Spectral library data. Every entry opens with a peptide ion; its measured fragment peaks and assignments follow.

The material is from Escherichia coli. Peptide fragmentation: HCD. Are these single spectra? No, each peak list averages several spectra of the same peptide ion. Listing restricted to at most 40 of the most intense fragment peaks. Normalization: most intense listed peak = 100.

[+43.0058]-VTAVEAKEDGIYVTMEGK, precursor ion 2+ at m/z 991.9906
129.102; 35 <y(1)-H2O> | 136.076; 15 <Imm-Y> | 143.082; 24 <b(1)> | 147.113; 9 <y(1)> | 175.119; 17 | 191.085; 12 | 201.124; 10 <int(VT)> | 204.134; 40 <y(2)> |
226.119; 23 <b(2)-H2O> | 229.118; 8 <int(VE)> | 244.129; 24 <b(2)> | 275.171; 13 | 297.156; 58 <b(3)-H2O> | 315.166; 100 <b(3)> | 333.177; 19 <y(3)> | 334.106; 19 |
401.202; 11 <int(TAVE)> | 414.234; 43 <b(4)> | 458.236; 12 | 464.217; 22 <y(4)> | 491.213; 12 | 543.277; 23 <b(5)> | 545.268; 8 | 565.264; 42 <y(5)> |
604.297; 13 | 614.314; 10 <b(6)> | 664.333; 16 <y(6)> | 827.395; 23 <y(7)> | 920.951; 15 <y(17)++> | 970.487; 16 | 983.480; 12 <p-NH3++> | 997.501; 19 <y(9)> |
1112.527; 15 <y(10)> | 1134.524; 11 | 1198.052; 8 | 1241.569; 29 <y(11)> | 1263.078; 12 | 1369.664; 21 <y(12)> | 1440.701; 21 <y(13)> | 1569.744; 22 <y(14)>
Posterior probability: 99%

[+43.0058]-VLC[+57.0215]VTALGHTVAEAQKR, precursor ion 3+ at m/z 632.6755
110.072; 25 <Imm-H> | 115.087; 100 <a(1)> | 120.081; 25 | 129.102; 46 | 131.118; 18 | 133.043; 34 <Imm-C(cam)> | 136.076; 67 | 143.082; 81 <b(1)> |
175.119; 58 <y(1)> | 185.165; 36 | 201.124; 18 <int(VT)> | 227.103; 18 | 232.111; 37 <int(C[+57.0215]V-CO)> | 235.144; 16 | 256.165; 32 <b(2)> | 260.106; 17 <int(C[+57.0215]V)> |
274.122; 35 <int(LC[+57.0215])> | 325.187; 36 | 470.246; 23 | 502.309; 18 <y(4)> | 520.284; 21 <y(9)++> | 548.796; 24 <y(10)++> | 601.287; 36 | 605.337; 24 <y(11)++> |
640.856; 26 <y(12)++> | 682.373; 19 <y(13)-H2O++> | 691.380; 93 <y(13)++> | 702.388; 38 <y(6)> | 714.371; 24 | 740.914; 63 <y(14)++> | 774.408; 20 | 801.457; 31 <y(7)> |
811.924; 17 <y(15)-H2O++> | 817.442; 18 | 820.930; 73 <y(15)++> | 877.473; 38 <y(16)++> | 902.505; 49 <y(8)> | 914.490; 16 | 1039.574; 31 | 1096.584; 63 <y(10)>
Posterior probability: 99%

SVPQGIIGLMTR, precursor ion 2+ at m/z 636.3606
101.071; 6 <Imm-Q> | 115.087; 17 | 120.081; 45 | 129.102; 14 | 136.076; 12 | 147.113; 7 | 159.113; 42 <a(2)> | 175.119; 13 <y(1)> |
187.108; 10 <b(2)> | 197.128; 9 <int(VP)> | 198.123; 18 <int(PQ-CO)> | 201.123; 6 | 215.138; 33 | 221.128; 6 | 226.118; 60 <int(PQ)> | 243.133; 11 |
283.139; 22 <int(PQG)> | 294.180; 7 | 368.229; 17 | 396.224; 24 <int(PQGI)> | 407.206; 7 <y(3)> | 485.779; 9 <y(9)-H2O++> | 509.310; 6 <int(PQGII)> | 534.798; 21 <y(10)-NH3++> |
543.310; 88 <y(10)++> | 573.262; 21 | 577.312; 41 <y(5)> | 593.328; 7 | 628.802; 5 | 690.396; 56 <y(6)> | 781.389; 15 | 803.481; 10 <y(7)> |
830.490; 7 | 860.501; 100 <y(8)> | 882.436; 13 | 971.531; 8 <y(9)-NH3> | 988.559; 26 <y(9)> | 1029.507; 11 | 1085.614; 36 <y(10)> | 1227.678; 6
Posterior probability: 99%